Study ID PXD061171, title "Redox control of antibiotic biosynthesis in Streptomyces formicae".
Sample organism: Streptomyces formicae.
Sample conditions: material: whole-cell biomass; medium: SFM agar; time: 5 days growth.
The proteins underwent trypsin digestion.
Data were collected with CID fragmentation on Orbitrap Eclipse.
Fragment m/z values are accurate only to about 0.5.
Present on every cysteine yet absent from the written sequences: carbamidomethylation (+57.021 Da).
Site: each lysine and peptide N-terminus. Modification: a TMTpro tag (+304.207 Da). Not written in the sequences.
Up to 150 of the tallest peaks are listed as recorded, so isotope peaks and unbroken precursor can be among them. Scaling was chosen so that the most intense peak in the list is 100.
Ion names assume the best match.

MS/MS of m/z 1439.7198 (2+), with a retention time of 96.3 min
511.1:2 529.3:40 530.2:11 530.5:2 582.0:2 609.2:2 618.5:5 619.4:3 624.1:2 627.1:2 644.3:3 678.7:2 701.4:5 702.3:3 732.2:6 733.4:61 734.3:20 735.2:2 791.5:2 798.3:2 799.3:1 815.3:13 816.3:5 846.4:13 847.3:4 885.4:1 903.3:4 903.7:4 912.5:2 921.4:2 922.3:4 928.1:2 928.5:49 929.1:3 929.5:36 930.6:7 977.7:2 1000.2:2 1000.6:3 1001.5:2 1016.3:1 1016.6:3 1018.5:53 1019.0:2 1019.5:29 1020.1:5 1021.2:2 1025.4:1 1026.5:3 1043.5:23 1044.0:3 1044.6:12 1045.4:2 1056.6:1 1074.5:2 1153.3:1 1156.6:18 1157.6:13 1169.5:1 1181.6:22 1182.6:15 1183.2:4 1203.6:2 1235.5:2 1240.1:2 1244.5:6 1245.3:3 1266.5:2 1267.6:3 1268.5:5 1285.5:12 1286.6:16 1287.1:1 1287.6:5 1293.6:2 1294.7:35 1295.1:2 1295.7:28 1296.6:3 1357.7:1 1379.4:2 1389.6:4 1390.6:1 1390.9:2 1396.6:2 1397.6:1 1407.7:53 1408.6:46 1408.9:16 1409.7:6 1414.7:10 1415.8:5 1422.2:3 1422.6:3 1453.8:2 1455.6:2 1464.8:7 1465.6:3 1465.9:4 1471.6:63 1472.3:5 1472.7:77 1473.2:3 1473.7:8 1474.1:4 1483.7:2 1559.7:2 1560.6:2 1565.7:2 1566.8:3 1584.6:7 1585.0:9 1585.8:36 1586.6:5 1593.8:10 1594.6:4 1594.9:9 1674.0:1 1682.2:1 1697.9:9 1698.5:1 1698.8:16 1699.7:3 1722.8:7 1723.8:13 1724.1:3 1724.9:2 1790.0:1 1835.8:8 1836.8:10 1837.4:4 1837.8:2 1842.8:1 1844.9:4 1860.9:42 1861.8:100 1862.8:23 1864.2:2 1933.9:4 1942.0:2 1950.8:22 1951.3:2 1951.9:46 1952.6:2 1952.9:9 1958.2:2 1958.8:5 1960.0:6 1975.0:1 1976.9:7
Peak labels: 529.3 -> y5 | 644.3 -> y6 +D | 701.4 -> y7 +G | 815.3 -> y8 +N | 928.5 -> y9 +I | 1043.5 -> y10 +D | 1156.6 -> y11 +I | 1285.5 -> y12 +E | 1414.7 -> y13 +E | 1471.6 -> y14 +G | 1585.0 -> y15 +I | 1697.9 -> y16 +L | 1860.9 -> y17 +Y | 618.5 -> b3 +SPE | 733.4 -> b4 +D | 846.4 -> b5 +I | 1018.5 -> b7 +GD | 1181.6 -> b8 +Y | 1294.7 -> b9 +L | 1407.7 -> b10 +I | 1464.8 -> b11 +G | 1593.8 -> b12 +E | 1722.8 -> b13 +E | 1835.8 -> b14 +I | 1950.8 -> b15 +D | 1026.5 -> y10-NH3 | 1267.6 -> y12-H2O | 1566.8 -> y15-H2O | 1000.6 -> b7-H2O | 530.2 -> y5 isotope | 734.3 -> b4 isotope | 816.3 -> y8 isotope | 847.3 -> b5 isotope | 1001.5 -> b7-H2O isotope | 1157.6 -> y11 isotope | 1182.6 -> b8 isotope | 1408.6 -> b10 isotope | 1415.8 -> y13 isotope | 1594.6 -> b12 isotope | 1836.8 -> b14 isotope
Peptide candidates:
#1 SPEDIGDYLIGEEIDINGDGSPLR | 0.99
Chemical formula: C118[13C]7H197N29[15N]2O46
Monoisotopic mass: 2877.4205 Da
Error: +1.6 ppm
Bond coverage: 16 of 23
Protein match: Neutral metalloproteinase (KY5_5585c, A0A291QGM5)
Position in protein: 396-419
Observed mass: 2877.425 Da
Residues whose order the peaks leave open: S1-E3, G6-D7, G20-R24